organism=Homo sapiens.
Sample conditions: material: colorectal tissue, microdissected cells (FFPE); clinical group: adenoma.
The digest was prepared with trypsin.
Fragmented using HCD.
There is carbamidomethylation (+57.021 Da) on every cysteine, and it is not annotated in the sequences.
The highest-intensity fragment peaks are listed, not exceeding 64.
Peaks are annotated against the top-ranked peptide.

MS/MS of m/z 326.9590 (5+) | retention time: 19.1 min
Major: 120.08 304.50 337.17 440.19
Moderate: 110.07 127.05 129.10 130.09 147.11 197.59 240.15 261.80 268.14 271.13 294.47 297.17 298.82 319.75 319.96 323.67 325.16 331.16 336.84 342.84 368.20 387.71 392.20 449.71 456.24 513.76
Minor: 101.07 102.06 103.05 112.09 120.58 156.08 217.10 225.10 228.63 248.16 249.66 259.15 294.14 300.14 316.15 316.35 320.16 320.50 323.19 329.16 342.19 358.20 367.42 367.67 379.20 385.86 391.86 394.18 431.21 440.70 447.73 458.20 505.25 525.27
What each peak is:
- 120.08: immonium F
- 304.50: y7³⁺
- 440.19: b4-H2O
- 456.24: y7²⁺
- 342.84: y8³⁺
- 129.10: y1-H2O
- 387.71: y6²⁺
- 325.16: b3-H2O
- 268.14: b2-H2O
- 110.07: immonium H
- 513.76: y8²⁺
- 147.11: y1
- 130.09: y1-NH3
- 112.09: immonium R-NH3
- 323.19: y5²⁺
- 447.73: y7-NH3²⁺
- 379.20: y6-NH3²⁺
- 294.14: b5-H2O²⁺
- 458.20: b4
- 329.16: int(RGD)
- 102.06: a1
- 505.25: y8-NH3²⁺
- 391.86: y9³⁺
Putative IDs:
- ERGDFN[Deamidated]HERGERK	99%
Modified residues: deamidation on N6 | Elemental formula: C66H103N25O24 | Calculated mass: 1629.7608 Da | Error: -1.3 ppm | Bond coverage: 6 of 12 | Protein's organism: Homo sapiens | Measured neutral mass: 1629.759 Da | Residues whose order the peaks leave open: E1-D4, R9-R12